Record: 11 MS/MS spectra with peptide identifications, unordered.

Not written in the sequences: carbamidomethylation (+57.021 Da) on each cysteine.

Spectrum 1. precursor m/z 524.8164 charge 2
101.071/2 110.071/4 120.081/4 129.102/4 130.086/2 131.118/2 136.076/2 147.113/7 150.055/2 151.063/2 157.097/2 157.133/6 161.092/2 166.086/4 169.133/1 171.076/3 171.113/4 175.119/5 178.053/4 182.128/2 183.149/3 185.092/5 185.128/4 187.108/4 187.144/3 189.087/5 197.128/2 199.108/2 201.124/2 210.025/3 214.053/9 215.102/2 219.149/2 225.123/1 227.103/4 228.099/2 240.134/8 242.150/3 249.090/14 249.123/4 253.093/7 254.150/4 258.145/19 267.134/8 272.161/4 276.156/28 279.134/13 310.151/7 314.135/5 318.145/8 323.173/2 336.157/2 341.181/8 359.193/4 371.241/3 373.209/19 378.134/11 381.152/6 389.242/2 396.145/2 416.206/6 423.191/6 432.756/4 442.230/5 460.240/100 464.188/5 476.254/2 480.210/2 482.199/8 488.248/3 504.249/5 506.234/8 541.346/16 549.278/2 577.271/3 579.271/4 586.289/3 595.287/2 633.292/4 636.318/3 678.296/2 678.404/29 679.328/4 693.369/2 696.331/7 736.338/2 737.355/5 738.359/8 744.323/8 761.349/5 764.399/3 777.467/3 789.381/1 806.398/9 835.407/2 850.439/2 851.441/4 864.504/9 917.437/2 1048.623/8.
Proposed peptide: ALSVHGLPVR [0.98]
Source protein: Ribosomal oxygenase 1 (Riox1, Q9JJF3)
Annotation:
mz,ion
110.07,imm. H
157.13,a2
175.12,y1
185.13,b2
254.15,b3-H2O
272.16,b3
371.24,y3
389.24,y7++
432.76,y8++
541.35,y5
777.47,y7
864.50,y8
1048.62,p

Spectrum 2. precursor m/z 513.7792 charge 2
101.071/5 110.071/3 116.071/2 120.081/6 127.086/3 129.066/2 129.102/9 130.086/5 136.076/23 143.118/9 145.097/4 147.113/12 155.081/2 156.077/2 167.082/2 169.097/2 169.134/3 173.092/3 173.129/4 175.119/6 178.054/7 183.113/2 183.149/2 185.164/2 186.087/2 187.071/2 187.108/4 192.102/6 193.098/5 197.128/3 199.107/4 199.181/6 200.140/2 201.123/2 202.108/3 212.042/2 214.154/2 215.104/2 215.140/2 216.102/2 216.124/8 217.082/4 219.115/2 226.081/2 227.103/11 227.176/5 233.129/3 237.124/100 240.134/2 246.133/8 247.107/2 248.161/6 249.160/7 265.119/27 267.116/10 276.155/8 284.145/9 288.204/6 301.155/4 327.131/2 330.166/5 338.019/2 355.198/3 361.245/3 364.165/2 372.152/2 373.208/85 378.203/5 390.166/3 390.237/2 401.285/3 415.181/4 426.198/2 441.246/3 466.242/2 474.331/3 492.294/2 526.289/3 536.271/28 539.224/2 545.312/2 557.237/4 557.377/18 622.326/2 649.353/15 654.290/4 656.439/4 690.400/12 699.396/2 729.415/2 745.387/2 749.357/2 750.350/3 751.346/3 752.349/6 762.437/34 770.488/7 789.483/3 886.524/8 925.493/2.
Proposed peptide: TYLLYPEK [0.99]
Source protein: Ubiquitin carboxyl-terminal hydrolase 26 (Usp26, Q99MX1)
Annotation:
mz,ion
129.10,y1-H2O
130.09,y1-NH3
136.08,imm. Y
147.11,y1
199.11,PE-CO internal
199.18,LL-CO internal
227.10,PE internal
227.18,LL internal
237.12,a2
247.11,b2-H2O
265.12,b2
276.16,y2
355.20,y3-H2O
373.21,y3
378.20,b3
390.17,YPE internal
390.24,YLL internal
536.27,y4
649.35,y5
762.44,y6
925.49,y7

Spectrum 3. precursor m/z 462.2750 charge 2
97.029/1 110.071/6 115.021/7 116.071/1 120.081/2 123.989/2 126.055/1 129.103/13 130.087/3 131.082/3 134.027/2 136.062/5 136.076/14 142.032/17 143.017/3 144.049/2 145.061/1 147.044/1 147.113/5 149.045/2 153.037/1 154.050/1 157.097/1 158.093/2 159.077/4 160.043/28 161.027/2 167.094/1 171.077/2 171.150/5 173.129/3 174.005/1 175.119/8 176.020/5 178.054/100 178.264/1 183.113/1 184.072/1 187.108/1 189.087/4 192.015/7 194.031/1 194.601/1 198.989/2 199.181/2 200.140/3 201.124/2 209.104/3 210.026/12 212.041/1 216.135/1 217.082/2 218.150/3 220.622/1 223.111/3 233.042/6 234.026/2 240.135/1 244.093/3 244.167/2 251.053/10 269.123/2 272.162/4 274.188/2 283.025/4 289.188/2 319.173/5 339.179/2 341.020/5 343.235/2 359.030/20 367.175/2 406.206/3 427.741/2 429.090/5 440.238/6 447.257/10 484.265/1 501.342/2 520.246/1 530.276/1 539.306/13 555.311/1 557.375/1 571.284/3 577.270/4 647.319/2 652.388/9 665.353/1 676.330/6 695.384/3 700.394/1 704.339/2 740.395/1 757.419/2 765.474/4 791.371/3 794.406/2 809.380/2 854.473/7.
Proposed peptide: SALIVHQR [0.90]
Source protein: Zinc finger protein 334 (Zfp334, A2A4U6)
Annotation:
mz,ion
110.07,imm. H
131.08,a2
158.09,y1-NH3
159.08,b2
175.12,y1
244.17,a3
272.16,b3
440.24,y3
539.31,y4
652.39,y5
765.47,y6

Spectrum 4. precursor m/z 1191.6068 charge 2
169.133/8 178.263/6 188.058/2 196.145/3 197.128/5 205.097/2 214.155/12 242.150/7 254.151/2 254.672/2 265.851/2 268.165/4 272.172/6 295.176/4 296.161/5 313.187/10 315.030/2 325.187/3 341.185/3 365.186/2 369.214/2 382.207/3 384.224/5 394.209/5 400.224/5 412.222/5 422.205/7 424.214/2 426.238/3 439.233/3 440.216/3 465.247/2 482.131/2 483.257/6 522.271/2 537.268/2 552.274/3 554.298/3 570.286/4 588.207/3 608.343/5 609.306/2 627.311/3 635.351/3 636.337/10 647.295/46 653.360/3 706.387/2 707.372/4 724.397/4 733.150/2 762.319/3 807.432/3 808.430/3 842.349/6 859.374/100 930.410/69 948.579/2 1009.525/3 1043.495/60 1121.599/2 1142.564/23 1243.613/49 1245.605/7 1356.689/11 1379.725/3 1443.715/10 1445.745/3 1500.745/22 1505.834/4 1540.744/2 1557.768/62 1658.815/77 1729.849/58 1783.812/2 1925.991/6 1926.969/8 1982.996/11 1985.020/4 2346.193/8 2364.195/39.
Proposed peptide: QIASGPVATGGSITVLAPDSCQPR [0.99]
Annotation:
mz,ion
169.13,PV-CO internal
197.13,PV internal
214.16,a2
242.15,b2
254.15,GPV internal
268.17,PVA internal
272.17,y2
295.18,b3-H2O
296.16,b3-NH3
313.19,b3
325.19,GPVA internal
341.19,SGPV internal
369.21,PVAT internal
382.21,b4-H2O
400.22,b4
426.24,PVATG internal
439.23,b5-H2O
440.22,b5-NH3
483.26,PVATGG internal
537.27,b6-NH3
554.30,b6
588.21,PDSCQ internal
635.35,b7-H2O
636.34,b7-NH3
647.30,y5
653.36,b7
706.39,b8-H2O
707.37,b8-NH3
724.40,b8
762.32,y6
807.43,b9-H2O
808.43,b9-NH3
842.35,y7-NH3
859.37,y7
930.41,y8
1043.50,y9
1121.60,b13-H2O
1142.56,y10
1243.61,y11
1356.69,y12
1443.72,y13
1500.75,y14
1505.83,b17-H2O
1540.74,y15-NH3
1557.77,y15
1658.82,y16
1729.85,y17
1925.99,y19
1983.00,b21

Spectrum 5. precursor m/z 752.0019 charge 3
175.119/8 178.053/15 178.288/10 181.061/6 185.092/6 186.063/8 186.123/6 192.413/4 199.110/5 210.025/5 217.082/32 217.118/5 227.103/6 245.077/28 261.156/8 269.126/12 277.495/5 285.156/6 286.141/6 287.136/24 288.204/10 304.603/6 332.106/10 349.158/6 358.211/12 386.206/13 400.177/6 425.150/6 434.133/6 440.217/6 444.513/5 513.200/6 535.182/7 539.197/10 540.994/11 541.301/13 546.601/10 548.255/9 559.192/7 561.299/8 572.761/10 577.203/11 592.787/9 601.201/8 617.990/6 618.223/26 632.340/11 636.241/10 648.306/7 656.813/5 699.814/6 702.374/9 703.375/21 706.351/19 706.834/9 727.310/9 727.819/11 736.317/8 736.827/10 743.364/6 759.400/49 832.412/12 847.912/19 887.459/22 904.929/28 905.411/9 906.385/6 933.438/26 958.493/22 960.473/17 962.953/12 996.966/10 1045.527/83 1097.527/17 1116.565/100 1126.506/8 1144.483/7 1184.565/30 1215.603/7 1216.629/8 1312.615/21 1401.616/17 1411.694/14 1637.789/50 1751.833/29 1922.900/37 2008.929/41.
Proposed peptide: DESGGGGGPEVQSHQEAASGELR [0.99]
Source protein: 7SK snRNA methylphosphate capping enzyme (Mepce, Q8K3A9)
Annotation:
mz,ion
175.12,y1
217.08,a2
245.08,b2
269.13,GGGP internal
287.14,AASG internal
288.20,y2
332.11,b3
561.30,y5
592.79,y11++
632.34,y6
648.31,y12-NH3++
656.81,y12++
703.38,y7
706.35,y13++
832.41,y8
847.91,y16++
904.93,y18++
933.44,y19++
960.47,y9
996.97,y21-NH3++
1097.53,y10
1184.57,y11
1312.62,y12
1411.69,y13
1637.79,y15
1751.83,y17
1922.90,y20

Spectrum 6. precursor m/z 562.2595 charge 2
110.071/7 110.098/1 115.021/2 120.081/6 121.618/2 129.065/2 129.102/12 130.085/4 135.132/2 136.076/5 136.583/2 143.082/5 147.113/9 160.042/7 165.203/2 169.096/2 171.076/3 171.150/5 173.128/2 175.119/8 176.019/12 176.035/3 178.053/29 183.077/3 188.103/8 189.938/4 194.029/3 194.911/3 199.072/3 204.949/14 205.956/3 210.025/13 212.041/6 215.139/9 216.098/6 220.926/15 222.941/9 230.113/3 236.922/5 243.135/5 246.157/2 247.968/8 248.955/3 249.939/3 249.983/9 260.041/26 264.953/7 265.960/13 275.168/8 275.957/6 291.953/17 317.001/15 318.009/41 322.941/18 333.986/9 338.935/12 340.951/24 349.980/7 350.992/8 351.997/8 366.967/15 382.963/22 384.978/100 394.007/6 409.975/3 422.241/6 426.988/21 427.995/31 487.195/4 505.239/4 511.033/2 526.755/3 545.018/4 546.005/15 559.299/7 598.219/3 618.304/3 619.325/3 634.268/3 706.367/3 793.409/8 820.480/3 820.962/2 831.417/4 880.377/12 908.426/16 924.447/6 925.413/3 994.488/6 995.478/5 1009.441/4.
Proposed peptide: NTDSFHFQK [0.90]
Source protein: Shugoshin 2A (Sgo2a, Q7TSY8)
Annotation:
mz,ion
110.07,imm. H
120.08,imm. F
129.10,y1-H2O
130.09,y1-NH3
147.11,y1
188.10,a2
199.07,b2-NH3
216.10,b2
275.17,y2
422.24,y3
505.24,y8++
559.30,y4
706.37,y5
793.41,y6
908.43,y7

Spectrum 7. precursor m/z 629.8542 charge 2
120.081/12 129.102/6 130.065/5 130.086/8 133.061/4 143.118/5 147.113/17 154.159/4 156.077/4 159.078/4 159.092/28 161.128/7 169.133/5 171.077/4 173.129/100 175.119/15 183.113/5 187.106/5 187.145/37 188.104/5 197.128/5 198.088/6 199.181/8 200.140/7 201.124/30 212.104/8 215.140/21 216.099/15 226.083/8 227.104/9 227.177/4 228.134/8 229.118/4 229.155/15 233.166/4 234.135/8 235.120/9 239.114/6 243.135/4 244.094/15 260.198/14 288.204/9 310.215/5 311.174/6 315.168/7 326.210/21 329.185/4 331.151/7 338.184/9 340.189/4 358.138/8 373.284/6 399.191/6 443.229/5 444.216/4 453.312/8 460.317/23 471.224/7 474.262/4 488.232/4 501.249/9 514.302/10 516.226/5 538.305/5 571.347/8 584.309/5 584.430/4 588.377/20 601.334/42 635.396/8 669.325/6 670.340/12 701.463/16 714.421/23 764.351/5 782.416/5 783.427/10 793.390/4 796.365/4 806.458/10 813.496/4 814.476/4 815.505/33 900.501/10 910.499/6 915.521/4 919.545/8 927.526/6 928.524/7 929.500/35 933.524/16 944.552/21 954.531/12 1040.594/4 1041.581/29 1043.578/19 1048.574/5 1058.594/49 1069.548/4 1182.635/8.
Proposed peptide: SLNENLQSILK [0.99]
Annotation:
mz,ion
129.10,y1-H2O
130.09,y1-NH3
147.11,y1
173.13,a2
183.11,b2-H2O
201.12,b2
260.20,y2
311.17,LQS-H2O internal
315.17,b3
329.19,LQS internal
358.14,NEN internal
373.28,y3
443.23,NLQS internal
444.22,b4
460.32,y4
471.22,LNEN internal
571.35,y5-NH3
588.38,y5
701.46,y6
815.51,y7
927.53,y8-NH3
928.52,y8-NH3 isotope
944.55,y8
1040.59,y9-H2O
1058.59,y9

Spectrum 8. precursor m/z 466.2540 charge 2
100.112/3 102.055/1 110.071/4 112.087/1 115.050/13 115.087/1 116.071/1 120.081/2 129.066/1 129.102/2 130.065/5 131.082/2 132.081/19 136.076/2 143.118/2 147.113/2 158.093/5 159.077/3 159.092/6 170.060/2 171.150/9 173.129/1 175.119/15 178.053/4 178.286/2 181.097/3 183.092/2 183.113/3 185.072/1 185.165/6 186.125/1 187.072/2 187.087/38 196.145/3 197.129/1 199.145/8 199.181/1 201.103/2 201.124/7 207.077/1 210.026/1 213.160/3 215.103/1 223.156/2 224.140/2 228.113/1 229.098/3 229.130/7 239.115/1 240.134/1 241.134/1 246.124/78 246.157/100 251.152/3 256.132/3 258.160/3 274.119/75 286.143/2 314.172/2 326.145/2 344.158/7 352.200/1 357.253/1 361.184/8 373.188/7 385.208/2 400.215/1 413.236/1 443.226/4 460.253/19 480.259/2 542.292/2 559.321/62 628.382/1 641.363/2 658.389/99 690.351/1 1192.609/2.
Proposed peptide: SWVVVDAR [0.99]
Source protein: X-ray repair cross-complementing protein 5 (Xrcc5, P27641)
Annotation:
mz,ion
112.09,imm. R-NH3
158.09,y1-NH3
159.08,DA-CO internal
159.09,imm. W
171.15,VV-CO internal
175.12,y1
187.07,DA internal
199.15,VV internal
215.10,VD internal
229.13,y2-NH3
246.12,a2
246.16,y2
274.12,b2
286.14,VDA internal
314.17,VVD internal
344.16,y3-NH3
361.18,y3
373.19,b3
385.21,VVDA internal
443.23,y4-NH3
460.25,y4
542.29,y5-NH3
559.32,y5
641.36,y6-NH3
658.39,y6

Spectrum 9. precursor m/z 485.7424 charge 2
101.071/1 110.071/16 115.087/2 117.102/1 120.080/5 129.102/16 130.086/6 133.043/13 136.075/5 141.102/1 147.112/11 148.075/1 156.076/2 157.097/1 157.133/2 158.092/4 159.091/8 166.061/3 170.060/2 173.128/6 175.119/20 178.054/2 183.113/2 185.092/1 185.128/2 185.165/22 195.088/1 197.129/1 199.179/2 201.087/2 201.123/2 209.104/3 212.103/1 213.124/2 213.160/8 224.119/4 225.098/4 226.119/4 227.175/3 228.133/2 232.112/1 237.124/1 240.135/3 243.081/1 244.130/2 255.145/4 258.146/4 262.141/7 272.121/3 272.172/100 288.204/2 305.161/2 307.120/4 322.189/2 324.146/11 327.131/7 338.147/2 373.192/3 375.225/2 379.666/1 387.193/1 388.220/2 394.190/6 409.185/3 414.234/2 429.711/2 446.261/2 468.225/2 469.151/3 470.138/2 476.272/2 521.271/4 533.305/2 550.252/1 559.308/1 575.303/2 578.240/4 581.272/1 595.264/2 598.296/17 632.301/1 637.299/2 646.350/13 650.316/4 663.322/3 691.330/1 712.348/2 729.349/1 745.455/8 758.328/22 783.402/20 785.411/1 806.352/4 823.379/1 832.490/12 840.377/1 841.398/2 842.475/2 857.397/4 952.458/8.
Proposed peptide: IVCPNDPR [0.99]
Source protein: Nucleolar protein 8 (Nol8, Q3UHX0)
Annotation:
mz,ion
133.04,imm. C(cam)
158.09,y1-NH3
175.12,y1
185.17,a2
213.16,b2
255.15,y2-NH3
272.17,y2
327.13,PND internal
373.19,b3
379.67,y6++
387.19,y3
581.27,y5-NH3
598.30,y5
758.33,y6
840.38,y7-NH3
857.40,y7

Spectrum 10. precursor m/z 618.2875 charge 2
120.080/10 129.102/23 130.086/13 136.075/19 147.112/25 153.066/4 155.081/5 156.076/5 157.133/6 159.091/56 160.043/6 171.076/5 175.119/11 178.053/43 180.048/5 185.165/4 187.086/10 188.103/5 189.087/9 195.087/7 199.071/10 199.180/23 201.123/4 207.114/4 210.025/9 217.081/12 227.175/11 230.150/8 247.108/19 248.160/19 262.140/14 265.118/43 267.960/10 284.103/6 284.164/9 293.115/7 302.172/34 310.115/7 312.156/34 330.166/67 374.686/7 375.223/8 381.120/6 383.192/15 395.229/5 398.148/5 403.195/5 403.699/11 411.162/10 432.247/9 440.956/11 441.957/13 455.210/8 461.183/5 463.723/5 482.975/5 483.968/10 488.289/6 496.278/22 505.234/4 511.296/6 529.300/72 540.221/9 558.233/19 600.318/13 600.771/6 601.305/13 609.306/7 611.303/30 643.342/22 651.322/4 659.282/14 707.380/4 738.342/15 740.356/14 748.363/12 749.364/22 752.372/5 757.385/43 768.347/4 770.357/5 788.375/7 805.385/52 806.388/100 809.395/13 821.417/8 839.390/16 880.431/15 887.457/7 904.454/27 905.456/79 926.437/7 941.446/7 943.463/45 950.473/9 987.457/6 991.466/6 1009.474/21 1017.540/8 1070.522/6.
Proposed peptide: EYWNNPGLDK [0.99]
Source protein: Protein KRI1 homolog (Kri1, F6WIU1)
Annotation:
mz,ion
129.10,y1-H2O
130.09,y1-NH3
136.08,imm. Y
147.11,y1
159.09,imm. W
262.14,y2
265.12,a2
293.12,b2
375.22,y3
383.19,PGLD internal
432.25,y4
461.18,b3-H2O
463.72,y8-NH3++
529.30,y5
643.34,y6
740.36,y7-NH3
757.39,y7
926.44,y8-NH3
943.46,y8

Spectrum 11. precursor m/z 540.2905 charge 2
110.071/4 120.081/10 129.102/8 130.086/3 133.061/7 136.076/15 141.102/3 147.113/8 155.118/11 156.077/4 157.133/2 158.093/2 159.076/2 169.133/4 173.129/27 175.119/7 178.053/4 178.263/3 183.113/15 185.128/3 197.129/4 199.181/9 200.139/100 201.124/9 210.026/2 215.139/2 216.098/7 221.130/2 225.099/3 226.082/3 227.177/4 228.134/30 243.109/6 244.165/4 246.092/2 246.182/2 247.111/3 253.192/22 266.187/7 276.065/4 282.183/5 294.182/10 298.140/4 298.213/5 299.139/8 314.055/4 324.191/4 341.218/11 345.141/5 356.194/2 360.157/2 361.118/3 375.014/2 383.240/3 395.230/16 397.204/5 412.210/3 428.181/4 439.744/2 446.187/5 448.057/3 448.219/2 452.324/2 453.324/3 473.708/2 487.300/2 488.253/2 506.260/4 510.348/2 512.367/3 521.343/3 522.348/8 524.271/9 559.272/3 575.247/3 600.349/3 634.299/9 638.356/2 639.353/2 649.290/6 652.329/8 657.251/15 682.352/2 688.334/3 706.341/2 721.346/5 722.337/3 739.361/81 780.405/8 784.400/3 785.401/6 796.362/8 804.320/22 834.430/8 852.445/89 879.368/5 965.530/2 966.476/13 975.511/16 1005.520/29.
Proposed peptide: NLISQETFK [0.99]
Annotation:
mz,ion
120.08,imm. F
129.10,y1-H2O
130.09,y1-NH3
147.11,y1
173.13,IS-CO internal
183.11,IS-H2O internal
199.18,LI-CO internal
200.14,a2
201.12,IS internal
216.10,SQ internal
227.18,LI internal
228.13,b2
294.18,y2
324.19,b3-NH3
341.22,b3
345.14,SQE internal
395.23,y3
446.19,SQET internal
506.26,y4-H2O
524.27,y4
652.33,y5
721.35,y6-H2O
722.34,y6-NH3
739.36,y6
834.43,y7-H2O
852.45,y7
965.53,y8

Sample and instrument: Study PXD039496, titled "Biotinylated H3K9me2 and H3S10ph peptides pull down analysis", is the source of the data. The specimen is from Mus musculus. Proteolysis was carried out with trypsin. These spectra were measured on Orbitrap Fusion Lumos. Processing: isotope clusters collapsed and converted to charge 1; other peaks left as measured.